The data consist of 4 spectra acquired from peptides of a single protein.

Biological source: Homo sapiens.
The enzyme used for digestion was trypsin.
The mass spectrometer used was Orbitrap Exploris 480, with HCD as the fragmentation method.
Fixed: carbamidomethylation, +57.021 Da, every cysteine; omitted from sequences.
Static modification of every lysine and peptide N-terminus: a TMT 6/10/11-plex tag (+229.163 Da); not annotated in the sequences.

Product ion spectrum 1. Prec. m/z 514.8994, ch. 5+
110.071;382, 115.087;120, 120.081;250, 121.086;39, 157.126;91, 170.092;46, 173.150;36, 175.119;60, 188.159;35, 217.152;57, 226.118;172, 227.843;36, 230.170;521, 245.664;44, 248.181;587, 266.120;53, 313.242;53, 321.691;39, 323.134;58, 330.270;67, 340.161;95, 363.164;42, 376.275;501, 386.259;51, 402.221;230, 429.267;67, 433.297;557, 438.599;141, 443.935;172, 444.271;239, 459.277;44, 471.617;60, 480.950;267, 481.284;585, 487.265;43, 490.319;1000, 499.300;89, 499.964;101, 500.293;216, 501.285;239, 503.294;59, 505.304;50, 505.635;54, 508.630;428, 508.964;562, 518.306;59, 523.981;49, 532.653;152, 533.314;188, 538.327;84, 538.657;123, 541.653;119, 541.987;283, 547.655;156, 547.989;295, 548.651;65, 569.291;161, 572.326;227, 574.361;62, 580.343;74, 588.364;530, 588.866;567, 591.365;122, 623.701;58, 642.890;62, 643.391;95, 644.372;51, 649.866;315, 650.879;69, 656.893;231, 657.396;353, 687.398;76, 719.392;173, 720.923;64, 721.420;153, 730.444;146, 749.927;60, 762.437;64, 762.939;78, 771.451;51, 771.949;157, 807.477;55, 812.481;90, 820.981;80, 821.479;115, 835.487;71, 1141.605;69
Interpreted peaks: 110.071 -> imm H, 120.081 -> imm F, 121.086 -> imm F M+1, 217.152 -> y2(2+), 230.170 -> whole tag, 245.664 -> y3(2+), 340.161 -> int. PQN, 376.275 -> y1, 402.221 -> b2, 433.297 -> y2, 480.950 -> b9(3+), 490.319 -> y3, 501.285 -> b3, 547.655 -> b11(3+), 547.989 -> b11(3+) M+1, 572.326 -> b4, 588.364 -> b7(2+), 588.866 -> b7(2+) M+1, 591.365 -> y4, 656.893 -> b8(2+), 657.396 -> b8(2+) M+1, 687.398 -> y5-H2O, 719.392 -> b5, 720.923 -> b9(2+), 762.437 -> b10-H2O(2+), 762.939 -> b10-NH3(2+), 771.451 -> b10(2+), 820.981 -> b11(2+), 821.479 -> b11(2+) M+1
Top candidate: GDVAFVKHQTVPQNTGGK, secure, 99%

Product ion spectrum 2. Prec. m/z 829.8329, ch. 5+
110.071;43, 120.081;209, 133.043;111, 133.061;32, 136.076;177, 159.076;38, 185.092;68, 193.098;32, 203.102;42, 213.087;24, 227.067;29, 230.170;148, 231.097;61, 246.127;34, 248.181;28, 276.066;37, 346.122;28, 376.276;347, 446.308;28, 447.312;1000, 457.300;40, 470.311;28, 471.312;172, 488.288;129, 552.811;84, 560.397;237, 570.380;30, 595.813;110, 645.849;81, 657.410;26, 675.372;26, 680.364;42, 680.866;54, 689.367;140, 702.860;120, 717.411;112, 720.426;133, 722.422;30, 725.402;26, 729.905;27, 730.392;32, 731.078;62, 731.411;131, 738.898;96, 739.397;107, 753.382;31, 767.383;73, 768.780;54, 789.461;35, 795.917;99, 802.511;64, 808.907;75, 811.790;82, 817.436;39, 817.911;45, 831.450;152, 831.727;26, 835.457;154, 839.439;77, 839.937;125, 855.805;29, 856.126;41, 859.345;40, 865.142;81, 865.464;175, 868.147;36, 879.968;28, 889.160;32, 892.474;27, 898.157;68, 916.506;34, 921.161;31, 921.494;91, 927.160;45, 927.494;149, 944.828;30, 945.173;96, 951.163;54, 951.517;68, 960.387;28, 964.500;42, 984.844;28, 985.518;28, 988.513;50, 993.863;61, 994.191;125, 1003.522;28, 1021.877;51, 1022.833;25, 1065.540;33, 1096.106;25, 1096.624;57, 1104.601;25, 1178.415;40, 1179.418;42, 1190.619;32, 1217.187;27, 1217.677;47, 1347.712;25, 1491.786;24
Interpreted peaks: 133.043 -> imm C(cam), 159.076 -> int. SA, 185.092 -> int. TT-H2O, 203.102 -> int. TT, 213.087 -> int. ET-H2O, 230.170 -> whole tag, 231.097 -> int. ET, 276.066 -> int. CD, 346.122 -> int. TED, 376.276 -> y1, 447.312 -> y2, 488.288 -> b4(2+), 552.811 -> b5(2+), 560.397 -> y3, 645.849 -> b6(2+), 657.410 -> int. GKIE, 680.364 -> b7-H2O(2+), 680.866 -> b7-NH3(2+), 689.367 -> b7(2+), 720.426 -> y4, 729.905 -> b8-H2O(2+), 730.392 -> b8-NH3(2+), 731.078 -> b13(3+), 731.411 -> b13(3+) M+1, 738.898 -> b8(2+), 739.397 -> b8(2+) M+1, 768.780 -> b14(3+), 795.917 -> b9(2+), 811.790 -> b15(3+), 817.436 -> y5-H2O, 835.457 -> y5, 839.439 -> b10(2+), 839.937 -> b10(2+) M+1, 865.142 -> b16(3+), 879.968 -> b11-H2O(2+), 898.157 -> b17(3+), 927.160 -> b18(3+), 964.500 -> y6, 993.863 -> b20(3+), 994.191 -> b20(3+) M+1, 1065.540 -> y7, 1096.106 -> b13(2+), 1104.601 -> b5, 1217.187 -> b15(2+)
Top candidate: LKCDEWSVNSVGKIECVSAETTEDCIAK, secure, 99%

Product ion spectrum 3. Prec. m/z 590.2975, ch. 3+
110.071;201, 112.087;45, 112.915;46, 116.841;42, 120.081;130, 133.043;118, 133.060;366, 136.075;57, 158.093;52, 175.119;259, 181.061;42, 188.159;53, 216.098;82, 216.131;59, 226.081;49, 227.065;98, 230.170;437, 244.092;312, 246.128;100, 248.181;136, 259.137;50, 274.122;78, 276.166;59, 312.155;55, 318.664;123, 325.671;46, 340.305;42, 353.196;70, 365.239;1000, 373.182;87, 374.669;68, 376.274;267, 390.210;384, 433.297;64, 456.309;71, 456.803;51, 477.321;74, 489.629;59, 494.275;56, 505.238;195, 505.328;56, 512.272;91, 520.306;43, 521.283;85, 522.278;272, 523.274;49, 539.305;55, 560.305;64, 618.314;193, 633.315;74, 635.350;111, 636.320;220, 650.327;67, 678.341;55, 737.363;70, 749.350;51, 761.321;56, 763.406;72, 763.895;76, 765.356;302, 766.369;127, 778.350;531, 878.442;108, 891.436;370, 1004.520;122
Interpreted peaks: 112.087 -> imm R-NH3, 133.043 -> imm C(cam), 136.075 -> imm Y, 158.093 -> y1-NH3, 175.119 -> y1, 230.170 -> whole tag, 259.137 -> y2-NH3, 276.166 -> y2, 373.182 -> y3-NH3, 390.210 -> y3, 505.238 -> y4, 618.314 -> y5, 636.320 -> b3, 737.363 -> a4, 761.321 -> y6-NH3, 765.356 -> b4, 778.350 -> y6, 878.442 -> b5, 891.436 -> y7, 1004.520 -> y8
Top candidate: DQYELLCLDNTR, secure, 99%

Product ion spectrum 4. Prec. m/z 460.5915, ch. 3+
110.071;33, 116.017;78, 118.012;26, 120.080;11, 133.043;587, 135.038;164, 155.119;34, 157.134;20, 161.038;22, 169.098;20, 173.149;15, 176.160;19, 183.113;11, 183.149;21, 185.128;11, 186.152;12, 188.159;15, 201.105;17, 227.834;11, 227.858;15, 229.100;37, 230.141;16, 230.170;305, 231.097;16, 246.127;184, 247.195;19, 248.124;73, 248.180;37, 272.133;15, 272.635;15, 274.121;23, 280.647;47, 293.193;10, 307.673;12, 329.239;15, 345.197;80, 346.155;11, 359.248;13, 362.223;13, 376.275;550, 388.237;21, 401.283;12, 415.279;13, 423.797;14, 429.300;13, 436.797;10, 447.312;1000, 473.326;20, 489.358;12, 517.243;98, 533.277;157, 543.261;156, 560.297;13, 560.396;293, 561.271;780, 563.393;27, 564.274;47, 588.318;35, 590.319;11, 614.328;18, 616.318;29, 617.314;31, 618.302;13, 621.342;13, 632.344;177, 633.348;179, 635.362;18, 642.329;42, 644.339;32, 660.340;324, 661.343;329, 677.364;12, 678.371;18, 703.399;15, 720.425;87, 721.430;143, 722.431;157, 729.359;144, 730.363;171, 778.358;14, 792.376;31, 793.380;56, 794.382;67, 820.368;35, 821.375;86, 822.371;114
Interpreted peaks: 133.043 -> imm C(cam), 157.134 -> int. LA-CO, 185.128 -> int. LA, 230.170 -> whole tag, 246.127 -> int. CL-CO, 274.121 -> int. CL, 345.197 -> b1, 359.248 -> y1-NH3, 376.275 -> y1, 429.300 -> y2-H2O, 447.312 -> y2, 533.277 -> a3, 543.261 -> b3-H2O, 560.396 -> y3, 561.271 -> b3, 632.344 -> a4, 642.329 -> b4-H2O, 660.340 -> b4, 703.399 -> y4-NH3, 720.425 -> y4, 792.376 -> a5, 820.368 -> b5
Top candidate: DDTVCLAK, secure, 99%

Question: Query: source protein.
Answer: Serotransferrin (TF, P02787).

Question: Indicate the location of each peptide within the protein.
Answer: DQYELLCLDNTR (240-251), LKCDEWSVNSVGKIECVSAETTEDCIAK (372-399), GDVAFVKHQTVPQNTGGK (547-564), DDTVCLAK (652-659).

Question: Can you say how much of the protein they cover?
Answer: Residue count: 66 covered of 698 total (9%).